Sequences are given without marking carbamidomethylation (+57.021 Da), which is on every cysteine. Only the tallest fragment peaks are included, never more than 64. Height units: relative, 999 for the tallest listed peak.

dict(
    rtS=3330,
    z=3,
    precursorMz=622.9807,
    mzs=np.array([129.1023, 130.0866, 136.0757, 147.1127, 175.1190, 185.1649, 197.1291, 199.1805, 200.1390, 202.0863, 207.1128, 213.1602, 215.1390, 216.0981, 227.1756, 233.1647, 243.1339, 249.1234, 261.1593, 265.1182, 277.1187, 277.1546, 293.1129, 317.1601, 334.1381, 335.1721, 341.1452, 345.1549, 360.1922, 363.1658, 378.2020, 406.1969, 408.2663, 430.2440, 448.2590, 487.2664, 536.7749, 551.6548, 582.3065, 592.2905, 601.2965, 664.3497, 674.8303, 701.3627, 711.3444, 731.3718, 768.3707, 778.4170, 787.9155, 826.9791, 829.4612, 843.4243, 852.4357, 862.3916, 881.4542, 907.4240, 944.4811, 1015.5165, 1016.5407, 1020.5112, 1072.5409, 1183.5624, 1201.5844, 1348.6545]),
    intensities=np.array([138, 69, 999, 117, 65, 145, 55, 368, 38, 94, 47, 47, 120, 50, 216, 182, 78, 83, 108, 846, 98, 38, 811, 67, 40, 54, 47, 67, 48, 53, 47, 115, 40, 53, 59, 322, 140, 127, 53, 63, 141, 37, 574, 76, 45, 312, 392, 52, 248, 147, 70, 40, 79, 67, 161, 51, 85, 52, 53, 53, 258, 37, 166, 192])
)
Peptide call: YEIIFEGADKVDGPWK - high, 99%
Modifications: none
Calculated mass: 1865.9200 Da
Error: +0.2 ppm
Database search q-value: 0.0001
From protein: Lipase maturation factor (PSYICH_LOCUS7248, A0A9P0GDQ7)
What each peak is:
* 129.10 = y1-H2O
* 130.09 = y1-NH3
* 136.08 = imm. Y
* 147.11 = y1
* 199.18 = internal II-CO
* 207.11 = y3-NH3++
* 215.14 = internal EI-CO
* 227.18 = internal II
* 233.16 = internal IF-CO
* 243.13 = internal EI
* 249.12 = internal FE-CO
* 261.16 = internal IF
* 265.12 = a2
* 277.12 = internal FE
* 293.11 = b2
* 334.14 = internal FEG
* 378.20 = a3
* 406.20 = b3
* 430.24 = y3
* 487.27 = y4
* 536.77 = y10++
* 592.29 = y11-H2O++
* 601.30 = y11++
* 674.83 = y12++
* 701.36 = y6
* 731.37 = y13++
* 787.92 = y14++
* 829.46 = y7
* 843.42 = y15-H2O++
* 852.44 = y15++
* 944.48 = y8
* 1015.52 = y9
* 1072.54 = y10
* 1201.58 = y11
* 1348.65 = y12
Apparently also in the isolation window: AGSFIGELMYR, 2+, precursor 622.31. Ions: y1 175.12, b3 216.10, b4 363.17, y4 582.31, y5 711.34, y6 768.37, y7 881.45

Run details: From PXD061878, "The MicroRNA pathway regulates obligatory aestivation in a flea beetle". Derived from Psylliodes chrysocephalus. Sample details: material: whole body, adult females (pool of 4). Peptides were generated by digestion with trypsin. Fragment spectra were generated by HCD and measured on Q Exactive.